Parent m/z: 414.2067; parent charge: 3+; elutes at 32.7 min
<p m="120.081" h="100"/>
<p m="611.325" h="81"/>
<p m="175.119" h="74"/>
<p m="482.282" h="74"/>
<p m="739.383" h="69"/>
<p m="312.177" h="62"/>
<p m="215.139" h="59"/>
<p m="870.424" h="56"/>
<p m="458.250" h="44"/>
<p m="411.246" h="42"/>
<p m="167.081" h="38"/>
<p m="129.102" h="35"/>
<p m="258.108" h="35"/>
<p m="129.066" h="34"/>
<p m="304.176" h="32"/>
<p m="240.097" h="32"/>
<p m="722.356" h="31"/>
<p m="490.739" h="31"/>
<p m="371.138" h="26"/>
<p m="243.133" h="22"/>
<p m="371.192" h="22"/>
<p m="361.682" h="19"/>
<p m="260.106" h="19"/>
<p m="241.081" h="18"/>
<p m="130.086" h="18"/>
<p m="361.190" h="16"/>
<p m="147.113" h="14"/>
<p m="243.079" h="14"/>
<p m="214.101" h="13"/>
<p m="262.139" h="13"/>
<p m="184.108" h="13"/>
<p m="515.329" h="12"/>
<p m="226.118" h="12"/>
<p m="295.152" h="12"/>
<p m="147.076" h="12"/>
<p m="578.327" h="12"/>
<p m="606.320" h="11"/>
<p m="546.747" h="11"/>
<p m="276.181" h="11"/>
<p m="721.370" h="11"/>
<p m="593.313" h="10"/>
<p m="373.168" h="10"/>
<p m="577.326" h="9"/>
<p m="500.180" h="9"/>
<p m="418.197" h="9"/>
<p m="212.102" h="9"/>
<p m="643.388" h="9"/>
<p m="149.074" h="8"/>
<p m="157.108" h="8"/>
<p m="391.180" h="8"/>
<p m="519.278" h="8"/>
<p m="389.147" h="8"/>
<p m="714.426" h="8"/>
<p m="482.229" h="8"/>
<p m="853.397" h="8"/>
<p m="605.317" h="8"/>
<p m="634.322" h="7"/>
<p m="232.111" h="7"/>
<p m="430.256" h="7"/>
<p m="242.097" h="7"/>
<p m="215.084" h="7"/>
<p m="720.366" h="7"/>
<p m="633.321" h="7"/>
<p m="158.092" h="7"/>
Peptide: IEQMQEAVHR
ID confidence: very high
Chemical formula: C51H85N17O17S; Precursor mass error: -3.8 ppm; Matched intensity: 58%; From protein: Uncharacterized protein (AXG93_4225s1010, A0A176WRP2); Position in protein: 1118-1127; Species: Marchantia polymorpha; Measured neutral mass: 1239.598 Da
Ion assignments: {"y1-H2O": 157.108, "y1-NH3": 158.092, "y1": 175.119, "a2": 215.139, "internal-QM-CO": 232.111, "internal-EQ-H2O": 240.097, "b2": 243.133, "internal-EQ": 258.108, "internal-QM": 260.106, "y2-NH3": 295.152, "y2": 312.177, "y6-H2O(2+)": 361.190, "y6-NH3(2+)": 361.682, "internal-EQM-H2O": 371.138, "b3": 371.192, "internal-EQM": 389.147, "y3": 411.246, "y4": 482.282, "y8-H2O(2+)": 490.739, "y5-H2O": 593.313, "y5": 611.325, "y6-H2O": 721.370, "y6-NH3": 722.356, "y6": 739.383, "y7-NH3": 853.397, "y7": 870.424}
Probable second peptide in the scan: RFPGFNKEDK (3+), giving y1 147.113, y2 262.139, b2 304.176, y3 391.180, b4 458.250, y4 519.278, b5 605.317, y5 633.321

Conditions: The analysed material came from Marchantia polymorpha. The digest was prepared with trypsin. Instrument: Orbitrap Exploris 480; fragmentation: HCD.